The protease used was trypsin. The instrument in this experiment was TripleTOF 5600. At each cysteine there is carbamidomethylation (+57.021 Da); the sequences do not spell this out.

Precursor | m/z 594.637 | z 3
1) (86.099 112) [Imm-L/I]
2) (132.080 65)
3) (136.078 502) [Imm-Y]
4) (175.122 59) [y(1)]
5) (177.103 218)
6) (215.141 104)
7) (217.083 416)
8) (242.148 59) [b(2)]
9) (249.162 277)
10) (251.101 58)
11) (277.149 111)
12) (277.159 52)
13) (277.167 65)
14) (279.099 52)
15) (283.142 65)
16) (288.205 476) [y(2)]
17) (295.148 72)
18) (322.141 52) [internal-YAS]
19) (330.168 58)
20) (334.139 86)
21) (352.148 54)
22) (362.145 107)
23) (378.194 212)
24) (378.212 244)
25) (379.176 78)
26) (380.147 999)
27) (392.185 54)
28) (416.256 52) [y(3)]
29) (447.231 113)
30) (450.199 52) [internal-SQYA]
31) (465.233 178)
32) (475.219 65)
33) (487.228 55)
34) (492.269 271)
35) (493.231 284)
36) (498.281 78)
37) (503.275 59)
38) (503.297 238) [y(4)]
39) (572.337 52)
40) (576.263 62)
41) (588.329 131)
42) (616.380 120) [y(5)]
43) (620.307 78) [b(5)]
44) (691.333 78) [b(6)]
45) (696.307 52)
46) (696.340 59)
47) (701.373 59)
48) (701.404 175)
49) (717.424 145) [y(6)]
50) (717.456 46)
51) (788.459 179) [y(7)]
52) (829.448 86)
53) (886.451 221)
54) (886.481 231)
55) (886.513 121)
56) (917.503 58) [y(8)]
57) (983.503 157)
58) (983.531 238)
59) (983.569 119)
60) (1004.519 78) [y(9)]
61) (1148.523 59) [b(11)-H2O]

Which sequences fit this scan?
LQSQYASSEATISQLR
Confidence: high, 99%
Alternative assignments: none

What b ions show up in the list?
b2, b5 and b6.

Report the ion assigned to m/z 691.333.
Peak at m/z 691.333, assigned b(6): the first 6 residues (LQSQYA), charge 1+.

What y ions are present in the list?
y1, y2, y3, y4, y5, y6, y7, y8 and y9.